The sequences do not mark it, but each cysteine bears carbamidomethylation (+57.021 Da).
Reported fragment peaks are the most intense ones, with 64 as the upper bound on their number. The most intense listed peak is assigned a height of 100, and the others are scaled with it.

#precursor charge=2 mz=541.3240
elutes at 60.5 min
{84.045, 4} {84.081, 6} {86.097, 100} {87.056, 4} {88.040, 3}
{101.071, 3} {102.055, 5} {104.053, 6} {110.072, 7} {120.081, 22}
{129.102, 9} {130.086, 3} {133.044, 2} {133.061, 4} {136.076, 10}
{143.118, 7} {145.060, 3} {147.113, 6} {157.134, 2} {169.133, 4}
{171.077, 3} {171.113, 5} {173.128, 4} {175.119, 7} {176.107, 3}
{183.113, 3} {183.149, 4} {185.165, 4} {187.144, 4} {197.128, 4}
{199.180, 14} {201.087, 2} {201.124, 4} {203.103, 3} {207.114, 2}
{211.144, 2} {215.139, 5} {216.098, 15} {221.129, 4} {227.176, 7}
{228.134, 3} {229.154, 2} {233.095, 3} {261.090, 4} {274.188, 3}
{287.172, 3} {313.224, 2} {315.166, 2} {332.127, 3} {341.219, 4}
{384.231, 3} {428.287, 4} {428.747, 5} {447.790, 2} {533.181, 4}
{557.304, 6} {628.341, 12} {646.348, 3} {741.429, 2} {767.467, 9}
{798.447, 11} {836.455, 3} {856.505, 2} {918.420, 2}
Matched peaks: y1 (175.119), y2 (274.188), y5 (557.304), y6 (628.341), y7 (741.429), y8 (798.447), b2 (171.113), b4 (341.219), a2 (143.118), a4 (313.224), int GIG (228.134), immonium E-H2O (84.045), immonium L/I (86.097), immonium E (102.055)
Rank 1: IGIGIAGPEVR
Posterior probability: 99%
Alternatives: none found
Bond coverage: 7 of 10 | Protein: Importin N-terminal domain-containing protein (GL50803_0061554, A0A644EY25) | Position in protein: 249-259 | Organism: Giardia intestinalis | Order taken from the database: I1-G2, G7-E9

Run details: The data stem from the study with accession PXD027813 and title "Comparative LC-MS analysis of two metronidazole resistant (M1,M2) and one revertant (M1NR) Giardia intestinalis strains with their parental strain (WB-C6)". Source organism: Giardia lamblia ATCC 50803. The sample: material: trophozoite cells; medium: TYI-S-33; strain: WB-C6; genotype: parental, metronidazole sensitive. Proteins were proteolysed with trypsin. How were the spectra acquired? On Q Exactive Plus, using HCD.